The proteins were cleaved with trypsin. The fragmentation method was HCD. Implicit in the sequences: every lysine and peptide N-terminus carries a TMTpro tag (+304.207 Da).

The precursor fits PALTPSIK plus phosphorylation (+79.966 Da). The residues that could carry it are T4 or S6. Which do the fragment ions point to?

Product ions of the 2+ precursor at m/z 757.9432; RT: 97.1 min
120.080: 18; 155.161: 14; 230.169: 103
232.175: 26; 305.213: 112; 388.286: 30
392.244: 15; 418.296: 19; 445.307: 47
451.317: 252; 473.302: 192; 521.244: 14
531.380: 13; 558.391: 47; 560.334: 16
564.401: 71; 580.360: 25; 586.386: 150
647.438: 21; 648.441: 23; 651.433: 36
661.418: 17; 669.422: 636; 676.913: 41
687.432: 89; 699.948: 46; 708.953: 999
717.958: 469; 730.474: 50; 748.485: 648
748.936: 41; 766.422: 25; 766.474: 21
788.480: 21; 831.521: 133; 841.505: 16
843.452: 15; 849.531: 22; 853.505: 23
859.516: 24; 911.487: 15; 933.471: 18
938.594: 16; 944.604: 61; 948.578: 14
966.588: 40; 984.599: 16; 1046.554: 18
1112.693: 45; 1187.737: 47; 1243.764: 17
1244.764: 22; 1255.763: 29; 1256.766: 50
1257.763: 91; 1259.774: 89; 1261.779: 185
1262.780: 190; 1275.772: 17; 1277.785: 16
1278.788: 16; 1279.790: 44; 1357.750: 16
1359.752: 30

The modification resides on T4; written in full, PALT(+79.97)PSIK. y3 at 651.433 and y4 at 748.485 will fit T4 but will not fit S6.

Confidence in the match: very strong
Marked peaks:
- y1, 451.317
- y2, 564.401
- y3, 651.433
- y4, 748.485
- b2, 473.302
- b3, 586.386
- y4-H2O, 730.474
- y5-H3PO4, 831.521
- y5-H2O, 911.487
- y6-H3PO4, 944.604
- b4-H3PO4, 669.422
- b5-H3PO4, 766.474
- b6-H3PO4, 853.505
- b6-H2O, 933.471
- b7-H3PO4, 966.588
- b7-H2O, 1046.554
- a2, 445.307
- a3, 558.391
- precursor-H3PO4 2+, 708.953
- precursor-H2O 2+, 748.936
- whole tag, 305.213